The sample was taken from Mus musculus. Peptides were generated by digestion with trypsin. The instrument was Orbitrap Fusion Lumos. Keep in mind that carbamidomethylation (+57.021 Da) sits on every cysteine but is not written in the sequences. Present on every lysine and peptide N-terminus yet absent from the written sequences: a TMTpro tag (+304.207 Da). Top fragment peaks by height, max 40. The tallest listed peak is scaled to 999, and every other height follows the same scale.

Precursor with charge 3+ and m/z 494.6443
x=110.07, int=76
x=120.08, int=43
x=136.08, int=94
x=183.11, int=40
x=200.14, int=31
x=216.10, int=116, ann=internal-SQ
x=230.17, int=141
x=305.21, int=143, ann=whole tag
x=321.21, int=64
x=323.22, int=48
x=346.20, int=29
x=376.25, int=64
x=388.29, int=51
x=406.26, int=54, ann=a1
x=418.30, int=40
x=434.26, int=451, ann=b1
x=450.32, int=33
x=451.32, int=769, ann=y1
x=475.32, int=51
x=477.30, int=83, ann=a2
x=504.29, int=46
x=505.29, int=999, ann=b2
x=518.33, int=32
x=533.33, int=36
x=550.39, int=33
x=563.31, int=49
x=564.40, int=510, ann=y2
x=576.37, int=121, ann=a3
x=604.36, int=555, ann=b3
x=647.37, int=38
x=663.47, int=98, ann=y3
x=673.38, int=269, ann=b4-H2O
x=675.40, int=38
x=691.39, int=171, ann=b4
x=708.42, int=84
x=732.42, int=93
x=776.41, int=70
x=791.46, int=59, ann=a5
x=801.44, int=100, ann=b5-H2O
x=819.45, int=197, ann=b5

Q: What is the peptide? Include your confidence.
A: {"EAVSQVLK": "99%"}

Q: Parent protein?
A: Transcription factor SOX-9 (Sox9, Q04887), residues 75 to 82.

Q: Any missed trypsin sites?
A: No missed sites.

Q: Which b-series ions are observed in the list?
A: b1, b2, b3, b4 and b5.